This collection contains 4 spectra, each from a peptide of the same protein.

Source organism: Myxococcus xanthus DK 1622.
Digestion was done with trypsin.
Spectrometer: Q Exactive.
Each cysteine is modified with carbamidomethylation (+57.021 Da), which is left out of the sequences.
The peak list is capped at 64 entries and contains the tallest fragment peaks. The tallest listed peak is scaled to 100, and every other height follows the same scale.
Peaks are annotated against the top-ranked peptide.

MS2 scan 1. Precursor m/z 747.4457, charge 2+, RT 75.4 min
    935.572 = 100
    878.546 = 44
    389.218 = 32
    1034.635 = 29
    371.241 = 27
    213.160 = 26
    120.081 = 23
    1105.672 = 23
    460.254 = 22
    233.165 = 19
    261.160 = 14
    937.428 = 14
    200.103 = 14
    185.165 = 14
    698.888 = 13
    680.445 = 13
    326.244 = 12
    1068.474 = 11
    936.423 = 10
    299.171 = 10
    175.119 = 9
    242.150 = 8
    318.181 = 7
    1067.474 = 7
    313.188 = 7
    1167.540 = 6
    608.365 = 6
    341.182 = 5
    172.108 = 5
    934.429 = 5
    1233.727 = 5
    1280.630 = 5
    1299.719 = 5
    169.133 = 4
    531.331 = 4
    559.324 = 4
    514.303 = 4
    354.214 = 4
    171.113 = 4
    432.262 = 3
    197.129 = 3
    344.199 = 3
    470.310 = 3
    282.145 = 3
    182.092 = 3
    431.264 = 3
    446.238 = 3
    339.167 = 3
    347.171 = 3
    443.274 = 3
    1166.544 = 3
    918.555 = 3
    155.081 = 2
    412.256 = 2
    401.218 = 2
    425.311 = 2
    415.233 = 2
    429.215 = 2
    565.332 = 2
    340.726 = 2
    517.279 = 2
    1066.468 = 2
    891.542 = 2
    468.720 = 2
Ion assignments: 935.572 y9 | 878.546 y8 | 389.218 b3 | 1034.635 y10 | 371.241 y3 | 213.160 internal LV | 120.081 immonium F | 1105.672 y11 | 460.254 b4 | 233.165 a2 | 261.160 b2 | 200.103 internal QA | 185.165 internal LV-CO | 680.445 y6 | 299.171 internal QAV | 175.119 y1 | 242.150 internal LQ | 313.188 internal LQA | 608.365 y12-H2O²⁺ | 172.108 internal QA-CO | 1233.727 y12 | 169.133 internal VP-CO | 531.331 a5 | 559.324 b5 | 354.214 y3-NH3 | 171.113 internal AV | 432.262 a4 | 197.129 internal VP | 470.310 y4 | 431.264 y8-NH3²⁺ | 155.081 internal GP | 412.256 internal LQAV
What it could be:
#1 FLQAVGPTPLVPVR | 99%

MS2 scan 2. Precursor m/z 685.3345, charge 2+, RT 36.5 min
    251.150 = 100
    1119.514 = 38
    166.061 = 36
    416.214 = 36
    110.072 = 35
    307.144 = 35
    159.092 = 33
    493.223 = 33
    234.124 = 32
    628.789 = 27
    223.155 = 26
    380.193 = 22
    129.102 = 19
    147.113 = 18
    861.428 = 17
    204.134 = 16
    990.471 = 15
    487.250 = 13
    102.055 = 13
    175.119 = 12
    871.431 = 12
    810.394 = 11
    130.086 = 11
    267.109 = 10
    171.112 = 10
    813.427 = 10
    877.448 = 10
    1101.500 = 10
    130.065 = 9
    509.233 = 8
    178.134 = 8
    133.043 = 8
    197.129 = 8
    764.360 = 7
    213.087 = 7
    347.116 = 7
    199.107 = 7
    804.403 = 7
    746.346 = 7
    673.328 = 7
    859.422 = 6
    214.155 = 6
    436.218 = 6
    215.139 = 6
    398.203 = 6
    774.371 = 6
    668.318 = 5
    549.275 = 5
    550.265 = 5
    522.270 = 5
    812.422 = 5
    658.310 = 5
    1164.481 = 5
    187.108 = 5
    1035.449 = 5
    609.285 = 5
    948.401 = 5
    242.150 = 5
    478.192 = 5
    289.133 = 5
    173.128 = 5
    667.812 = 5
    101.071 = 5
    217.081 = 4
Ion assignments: 251.150 b2 | 1119.514 y9 | 110.072 immonium H | 307.144 y2 | 159.092 immonium W | 493.223 y3 | 628.789 y10²⁺ | 223.155 a2 | 380.193 b3 | 129.102 y1-H2O | 147.113 y1 | 861.428 y7 | 990.471 y8 | 102.055 immonium E | 130.086 y1-NH3 | 267.109 internal HE | 171.112 internal PT-CO | 877.448 b8 | 1101.500 y9-H2O | 509.233 b4 | 133.043 immonium C(cam) | 197.129 internal TI-H2O | 764.360 b7 | 347.116 internal WC | 199.107 internal PT | 804.403 y6 | 746.346 b7-H2O | 215.139 internal TI | 289.133 y2-H2O
What it could be:
#1 LHEEGPTIWCK | 99%
Another precursor seems to contribute: QLTSHPDADSEPTWAPDGK, 3+, precursor 684.65. Ions: 204.134 y2 | 242.150 b2 | 416.214 y4 | 487.250 y5 | 673.328 y6 | 871.431 y8

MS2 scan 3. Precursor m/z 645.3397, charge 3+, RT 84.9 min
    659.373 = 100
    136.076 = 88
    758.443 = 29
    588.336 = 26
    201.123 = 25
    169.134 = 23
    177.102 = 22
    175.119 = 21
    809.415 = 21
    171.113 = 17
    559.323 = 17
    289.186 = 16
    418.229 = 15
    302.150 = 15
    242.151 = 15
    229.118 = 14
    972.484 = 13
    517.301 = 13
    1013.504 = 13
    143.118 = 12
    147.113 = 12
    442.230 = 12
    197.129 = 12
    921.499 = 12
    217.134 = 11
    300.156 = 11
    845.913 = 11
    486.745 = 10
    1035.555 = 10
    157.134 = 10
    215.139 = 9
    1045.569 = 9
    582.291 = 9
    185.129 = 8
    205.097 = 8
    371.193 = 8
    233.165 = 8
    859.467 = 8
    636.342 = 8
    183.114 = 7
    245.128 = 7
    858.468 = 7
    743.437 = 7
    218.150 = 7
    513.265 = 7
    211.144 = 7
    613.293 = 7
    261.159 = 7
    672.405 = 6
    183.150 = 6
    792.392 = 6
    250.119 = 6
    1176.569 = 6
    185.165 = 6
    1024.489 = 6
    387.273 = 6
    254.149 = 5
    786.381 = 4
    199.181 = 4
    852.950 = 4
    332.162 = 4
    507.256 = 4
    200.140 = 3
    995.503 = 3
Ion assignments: 659.373 y7 | 136.076 immonium Y | 758.443 y8 | 588.336 y6 | 201.123 y2-NH3 | 169.134 internal PV-CO | 177.102 a2 | 171.113 internal GL | 289.186 y3 | 418.229 y4 | 302.150 b3 | 242.151 internal VAA | 517.301 y5 | 1013.504 b11 | 143.118 internal GL-CO | 147.113 y1 | 442.230 internal PSSGL | 197.129 internal PV | 921.499 y9 | 217.134 internal FP-CO | 300.156 internal AVE | 1035.555 y10 | 205.097 b2 | 371.193 internal AAVE | 245.128 internal FP | 218.150 y2 | 1176.569 b12 | 254.149 internal PVG | 786.381 b9 | 200.140 y2-H2O | 995.503 b11-H2O
What it could be:
#1 GFPVGPSSGLNYVAAVEAAK | 99%
Another precursor seems to contribute: EVLGAEHAYAFAIGDVLR, 3+, precursor 644.34. Ions: 175.119 y1 | 229.118 b2 | 387.273 y3 | 559.323 y5 | 672.405 y6 | 743.437 y7

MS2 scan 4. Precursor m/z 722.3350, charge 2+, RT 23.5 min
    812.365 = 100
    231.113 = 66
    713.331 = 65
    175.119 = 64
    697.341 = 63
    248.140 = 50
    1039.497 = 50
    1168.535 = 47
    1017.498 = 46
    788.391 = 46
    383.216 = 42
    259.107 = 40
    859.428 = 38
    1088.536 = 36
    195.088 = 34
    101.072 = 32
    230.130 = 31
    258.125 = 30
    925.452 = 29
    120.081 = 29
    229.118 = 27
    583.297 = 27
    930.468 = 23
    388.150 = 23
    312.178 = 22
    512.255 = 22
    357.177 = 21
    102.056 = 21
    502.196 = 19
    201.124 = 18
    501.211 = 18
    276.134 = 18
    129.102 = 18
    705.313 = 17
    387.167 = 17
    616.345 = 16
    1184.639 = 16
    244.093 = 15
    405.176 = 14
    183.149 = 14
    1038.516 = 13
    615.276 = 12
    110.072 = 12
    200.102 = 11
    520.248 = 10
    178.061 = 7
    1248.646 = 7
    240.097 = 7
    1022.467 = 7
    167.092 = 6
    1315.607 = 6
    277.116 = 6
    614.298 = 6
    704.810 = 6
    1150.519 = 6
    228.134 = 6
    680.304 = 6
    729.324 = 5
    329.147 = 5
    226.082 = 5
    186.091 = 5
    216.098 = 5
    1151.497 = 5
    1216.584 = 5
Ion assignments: 812.365 y7 | 713.331 parent-H2O²⁺ | 175.119 y1 | 697.341 y6 | 248.140 a2 | 1039.497 y9 | 1168.535 y10 | 383.216 y3 | 259.107 b2-NH3 | 101.072 a1 | 258.125 b2-H2O | 925.452 y8 | 120.081 immonium F | 229.118 internal LD | 583.297 y5 | 388.150 b3-NH3 | 312.178 y2 | 512.255 y4 | 357.177 internal ENL | 102.056 immonium E | 502.196 b4-NH3 | 201.124 internal LD-CO | 501.211 b4-H2O | 276.134 b2 | 387.167 b3-H2O | 244.093 internal EN | 405.176 b3 | 615.276 b5-NH3 | 110.072 immonium H | 520.248 y9²⁺ | 1022.467 y9-NH3 | 1315.607 y11 | 277.116 internal FE | 614.298 b5-H2O | 1150.519 y10-H2O | 228.134 internal NL | 680.304 y6-NH3 | 729.324 b6-H2O | 226.082 internal EN-H2O | 216.098 internal EN-CO | 1151.497 y10-NH3
What it could be:
#1 QFENLDNAEAHR | 99%

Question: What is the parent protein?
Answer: Cysteine synthase (MXAN_0992, Q1DDM0).

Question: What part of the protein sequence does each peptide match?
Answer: FLQAVGPTPLVPVR (14-27), LHEEGPTIWCK (28-38), QFENLDNAEAHR (148-159), GFPVGPSSGLNYVAAVEAAK (266-285).

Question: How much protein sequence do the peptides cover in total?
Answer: 18% coverage, from 57 of 321 residues.